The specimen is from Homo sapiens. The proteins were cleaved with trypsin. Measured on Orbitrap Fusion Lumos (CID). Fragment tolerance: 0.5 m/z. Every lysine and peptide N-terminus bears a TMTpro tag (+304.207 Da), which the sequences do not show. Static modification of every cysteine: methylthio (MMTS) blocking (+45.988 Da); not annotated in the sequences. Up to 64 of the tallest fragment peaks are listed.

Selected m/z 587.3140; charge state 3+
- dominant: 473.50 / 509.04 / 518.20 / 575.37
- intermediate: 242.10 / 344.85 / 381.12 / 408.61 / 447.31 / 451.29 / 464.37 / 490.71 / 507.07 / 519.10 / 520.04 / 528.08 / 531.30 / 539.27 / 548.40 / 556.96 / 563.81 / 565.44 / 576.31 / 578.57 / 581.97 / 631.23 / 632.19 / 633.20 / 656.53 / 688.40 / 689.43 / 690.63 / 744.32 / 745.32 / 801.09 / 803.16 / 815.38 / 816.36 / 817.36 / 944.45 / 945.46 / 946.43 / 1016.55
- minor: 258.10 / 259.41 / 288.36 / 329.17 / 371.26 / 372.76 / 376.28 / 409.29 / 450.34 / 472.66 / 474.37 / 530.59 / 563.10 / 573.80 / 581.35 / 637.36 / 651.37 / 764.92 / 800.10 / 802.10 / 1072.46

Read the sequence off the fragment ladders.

Precursor m/z = 587.3140, charge = 3+, neutral mass = 1758.920 Da.

For the y series, read from the C-terminus and start from water plus a proton (19.018):
y ion 381.12: +362.10 = an unread stretch
y ion 518.20: +137.08 = H
y ion 631.23: +113.03 = L/I
y ion 744.32: +113.09 = L/I
y ion 815.38: +71.06 = A
y ion 944.45: +129.07 = E
y ion 1072.46: +128.01 = Q
Remainder from the last y ion to MH+: 687.47 = an unread stretch

b series from the N-terminal end, starting value H+ (1.007):
b1 376.28: +375.27 = A with the terminal +304.21
b2 447.31: +71.03 = A
b3 575.37: +128.06 = Q
b4 688.40: +113.03 = L/I
b6 945.46: +257.06 = a mass that would fit A + W, or E + Q, or R + T
b7 1016.55: +71.09 = A

Reading, N- to C-terminus: AAQLQEALLH[362.10] (unresolved stretches are given as masses). Any L could be I.

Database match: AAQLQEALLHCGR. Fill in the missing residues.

C(mmts)GR accounts for the 362.10 gap (calc. 362.119).
Whole peptide: calculated 1758.919 Da, measured 1758.920.

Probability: 0.99
Fragment assignments:
344.85  b4^2+
372.76  y6^2+
376.28  b1
381.12  y3
408.61  y7^2+
447.31  b2
472.66  y8^2+
473.50  b6^2+
509.04  b7^2+
518.20  y4
519.10  y4 13C
565.44  b8^2+
575.37  b3
576.31  b3 13C
581.35  p-H2O^3+
631.23  y5
632.19  y5 13C
688.40  b4
689.43  b4 13C
690.63  b10^2+
744.32  y6
745.32  y6 13C
764.92  b11^2+
815.38  y7
944.45  y8
945.46  b6
946.43  b6 13C
1016.55  b7
1072.46  y9